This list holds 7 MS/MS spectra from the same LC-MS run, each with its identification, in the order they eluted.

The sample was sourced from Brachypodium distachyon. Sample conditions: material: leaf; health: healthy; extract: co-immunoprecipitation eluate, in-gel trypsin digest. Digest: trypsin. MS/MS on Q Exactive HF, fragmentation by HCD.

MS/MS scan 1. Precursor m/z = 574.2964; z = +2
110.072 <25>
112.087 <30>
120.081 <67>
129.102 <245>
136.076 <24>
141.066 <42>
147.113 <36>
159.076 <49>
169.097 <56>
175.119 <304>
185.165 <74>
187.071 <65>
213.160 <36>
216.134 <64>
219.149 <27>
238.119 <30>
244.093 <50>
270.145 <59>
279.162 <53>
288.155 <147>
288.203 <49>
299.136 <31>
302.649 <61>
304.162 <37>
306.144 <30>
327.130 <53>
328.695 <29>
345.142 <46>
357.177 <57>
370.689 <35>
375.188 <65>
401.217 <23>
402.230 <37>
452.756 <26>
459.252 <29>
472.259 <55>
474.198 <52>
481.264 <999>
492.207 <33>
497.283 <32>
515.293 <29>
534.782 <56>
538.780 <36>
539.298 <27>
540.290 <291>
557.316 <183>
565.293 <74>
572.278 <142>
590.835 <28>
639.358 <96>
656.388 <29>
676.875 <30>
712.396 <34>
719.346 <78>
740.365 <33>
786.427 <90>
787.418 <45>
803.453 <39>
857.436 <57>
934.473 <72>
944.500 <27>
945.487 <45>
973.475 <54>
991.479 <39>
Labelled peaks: imm. R-NH3 at 112.087, imm. F at 120.081, a2 at 159.076, y1 at 175.119, b2 at 187.071, b3 at 244.093, y2 at 304.162, int(GTF) at 306.144, b4-H2O at 327.130, y5 2+ at 328.695, b4 at 345.142, y6 2+ at 402.230, y7 2+ at 452.756, y8-H2O 2+ at 472.259, b5-H2O at 474.198, y8 2+ at 481.264, b5 at 492.207, y9 2+ at 538.780, y4-H2O at 539.298, y4-NH3 at 540.290, y4 at 557.316, prec-H2O 2+ at 565.293, y5-NH3 at 639.358, y5 at 656.388, y6-NH3 at 786.427, y6 at 803.453, y8-NH3 at 944.500, a9 at 945.487, b9 at 973.475
Candidate: ADGTFVPRER 99%
Molecular formula: C49H78N16O16; Error: +0.1 ppm; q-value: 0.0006

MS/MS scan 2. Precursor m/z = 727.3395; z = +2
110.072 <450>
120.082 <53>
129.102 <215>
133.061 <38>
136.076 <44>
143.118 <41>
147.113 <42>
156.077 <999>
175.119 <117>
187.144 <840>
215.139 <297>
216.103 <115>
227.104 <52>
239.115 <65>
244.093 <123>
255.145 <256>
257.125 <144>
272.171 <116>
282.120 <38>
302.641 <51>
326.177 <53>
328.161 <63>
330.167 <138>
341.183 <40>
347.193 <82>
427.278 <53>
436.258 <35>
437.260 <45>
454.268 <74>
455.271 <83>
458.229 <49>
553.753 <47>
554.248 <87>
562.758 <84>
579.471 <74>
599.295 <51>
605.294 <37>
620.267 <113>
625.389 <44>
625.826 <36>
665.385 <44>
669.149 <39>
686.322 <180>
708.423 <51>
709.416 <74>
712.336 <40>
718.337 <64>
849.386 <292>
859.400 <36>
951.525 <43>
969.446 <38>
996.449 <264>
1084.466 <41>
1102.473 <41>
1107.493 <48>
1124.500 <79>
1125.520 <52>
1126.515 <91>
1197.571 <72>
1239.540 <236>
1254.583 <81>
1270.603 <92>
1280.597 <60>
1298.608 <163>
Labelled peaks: imm. H at 110.072, imm. F at 120.082, imm. Y at 136.076, y1 at 156.077, a2 at 187.144, b2 at 215.139, y2-H2O at 239.115, int(DQ) at 244.093, y2 at 257.125, y3 at 328.161, b3 at 330.167, b4 at 458.229, y9-H2O 2+ at 553.753, y9-NH3 2+ at 554.248, y9 2+ at 562.758, y5 at 599.295, b5 at 605.294, y10 2+ at 620.267, y6 at 686.322, prec-H2O 2+ at 718.337, y7 at 849.386, y8 at 996.449, y9-NH3 at 1107.493, y9 at 1124.500, b9 at 1126.515, y10 at 1239.540, a11 at 1270.603, b11-H2O at 1280.597, b11 at 1298.608
Candidate: TLDQFYSRDATH 99%
Molecular formula: C63H92N18O22; Error: +0.7 ppm; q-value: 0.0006

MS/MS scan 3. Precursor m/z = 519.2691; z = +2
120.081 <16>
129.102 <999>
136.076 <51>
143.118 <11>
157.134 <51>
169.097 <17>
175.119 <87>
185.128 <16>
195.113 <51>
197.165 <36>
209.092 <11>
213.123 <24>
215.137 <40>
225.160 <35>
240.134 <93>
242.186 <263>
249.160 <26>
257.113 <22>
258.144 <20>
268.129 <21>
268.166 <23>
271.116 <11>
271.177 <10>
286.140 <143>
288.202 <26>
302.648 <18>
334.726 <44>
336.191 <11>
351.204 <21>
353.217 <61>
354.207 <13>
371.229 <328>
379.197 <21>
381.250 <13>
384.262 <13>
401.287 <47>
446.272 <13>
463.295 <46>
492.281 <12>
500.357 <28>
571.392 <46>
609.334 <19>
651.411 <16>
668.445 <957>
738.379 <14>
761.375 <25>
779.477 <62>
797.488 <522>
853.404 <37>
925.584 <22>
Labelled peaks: imm. Y at 136.076, a2 at 157.134, y1 at 175.119, b2 at 185.128, y2-NH3 at 271.177, y2 at 288.202, y4 at 446.272, y5 at 609.334, y6 at 738.379, y7 at 853.404
Candidate: ALDEYASIR 90%
Molecular formula: C45H72N12O16; Error: +4.5 ppm; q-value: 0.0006
Apparently also in the isolation window: LKEPAVILR, 2+, precursor 519.84. Ions: b2 at 242.186, b3 at 371.229, y3 at 401.287, y4 at 500.357, y5 at 571.392, y6 at 668.445, y7 at 797.488, y8 at 925.584

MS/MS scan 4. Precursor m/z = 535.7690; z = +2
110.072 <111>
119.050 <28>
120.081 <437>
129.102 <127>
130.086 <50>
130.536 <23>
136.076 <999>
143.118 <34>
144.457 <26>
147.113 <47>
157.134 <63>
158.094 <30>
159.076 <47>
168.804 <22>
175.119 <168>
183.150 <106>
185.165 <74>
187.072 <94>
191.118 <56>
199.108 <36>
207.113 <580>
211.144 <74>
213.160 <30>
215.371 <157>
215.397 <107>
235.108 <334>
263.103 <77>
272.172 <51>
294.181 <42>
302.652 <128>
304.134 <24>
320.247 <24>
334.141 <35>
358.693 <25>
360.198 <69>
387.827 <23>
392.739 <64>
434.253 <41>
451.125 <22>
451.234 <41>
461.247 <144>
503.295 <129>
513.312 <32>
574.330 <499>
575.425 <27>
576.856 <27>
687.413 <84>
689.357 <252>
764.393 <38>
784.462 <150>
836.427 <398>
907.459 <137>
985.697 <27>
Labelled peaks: imm. F at 120.081, imm. Y at 136.076, y1-NH3 at 158.094, int(AS) at 159.076, y1 at 175.119, int(DA) at 187.072, a2 at 207.113, b2 at 235.108, int(FD) at 263.103, int(AFD) at 334.141, y4 at 503.295, y5 at 574.330, y6 at 689.357, y7 at 836.427, y8 at 907.459
Candidate: YAFDASQLR 99%
Molecular formula: C48H71N13O15; Error: +3.9 ppm; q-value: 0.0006

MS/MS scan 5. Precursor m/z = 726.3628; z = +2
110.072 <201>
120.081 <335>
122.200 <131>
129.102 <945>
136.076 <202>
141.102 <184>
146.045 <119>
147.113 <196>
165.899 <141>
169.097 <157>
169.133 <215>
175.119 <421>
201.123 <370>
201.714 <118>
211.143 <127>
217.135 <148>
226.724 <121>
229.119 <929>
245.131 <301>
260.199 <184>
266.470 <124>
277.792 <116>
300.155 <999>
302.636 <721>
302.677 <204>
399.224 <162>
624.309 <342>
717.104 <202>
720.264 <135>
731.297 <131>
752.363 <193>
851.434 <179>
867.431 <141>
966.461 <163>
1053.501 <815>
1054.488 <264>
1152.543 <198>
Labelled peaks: imm. Y at 136.076, y1 at 175.119, a2 at 201.123, b2 at 229.119, b3 at 300.155, b4 at 399.224, y5 at 624.309, y6 at 752.363, y7 at 851.434, y8 at 966.461, y9 at 1053.501
Candidate: DLAVSDVQSYAQR 99%
Molecular formula: C61H98N18O23; Error: +4.0 ppm; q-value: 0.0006

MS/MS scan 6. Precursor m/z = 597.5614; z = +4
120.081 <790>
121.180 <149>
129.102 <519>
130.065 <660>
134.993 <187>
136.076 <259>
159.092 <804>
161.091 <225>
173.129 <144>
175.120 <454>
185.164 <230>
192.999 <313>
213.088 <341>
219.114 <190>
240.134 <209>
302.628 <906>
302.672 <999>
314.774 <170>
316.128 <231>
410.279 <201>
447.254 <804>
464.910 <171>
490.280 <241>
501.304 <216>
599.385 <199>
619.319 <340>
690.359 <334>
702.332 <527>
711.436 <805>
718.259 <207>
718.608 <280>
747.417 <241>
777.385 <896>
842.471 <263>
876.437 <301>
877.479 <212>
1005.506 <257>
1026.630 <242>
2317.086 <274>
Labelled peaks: imm. W at 159.092, a2 at 161.091, y1 at 175.120, int(AAP) at 240.134, int(IKAP) at 410.279, y4 at 490.280, b5 at 501.304, y5 at 619.319, y11 2+ at 702.332, b7 at 711.436, y6 at 747.417, b8 at 842.471, b16-NH3 2+ at 876.437, y8 at 1005.506
Candidate: STIKAPLMAAPDWEEKEMALR 90%
Molecular formula: C105H171N27O32S2; Error: +5.9 ppm; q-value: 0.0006

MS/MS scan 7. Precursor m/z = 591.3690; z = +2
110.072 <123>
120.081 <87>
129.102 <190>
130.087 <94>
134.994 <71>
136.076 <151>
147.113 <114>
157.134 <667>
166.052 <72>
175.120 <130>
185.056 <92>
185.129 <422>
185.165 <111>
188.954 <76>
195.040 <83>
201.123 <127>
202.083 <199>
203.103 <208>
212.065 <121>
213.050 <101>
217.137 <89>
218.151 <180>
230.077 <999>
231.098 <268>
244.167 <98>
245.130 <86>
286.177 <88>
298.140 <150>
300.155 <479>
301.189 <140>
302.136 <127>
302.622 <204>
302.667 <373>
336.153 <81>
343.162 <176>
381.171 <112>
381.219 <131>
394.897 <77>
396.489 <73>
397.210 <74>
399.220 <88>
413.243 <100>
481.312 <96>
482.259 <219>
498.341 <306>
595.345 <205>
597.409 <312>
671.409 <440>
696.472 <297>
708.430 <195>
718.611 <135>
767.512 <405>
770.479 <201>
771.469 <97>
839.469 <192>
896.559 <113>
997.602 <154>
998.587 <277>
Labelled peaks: a2 at 157.134, y1 at 175.120, b2 at 185.129, b3 at 286.177, int(EAV) at 300.155, int(TEA) at 302.136, b4-H2O at 397.210, y4-NH3 at 481.312, y4 at 498.341, y5 at 597.409, y6 at 696.472, y7 at 767.512, y8 at 896.559, y9 at 997.602
Candidate: AITEAVVPIIR 99%
Molecular formula: C54H96N14O15; Error: +4.6 ppm; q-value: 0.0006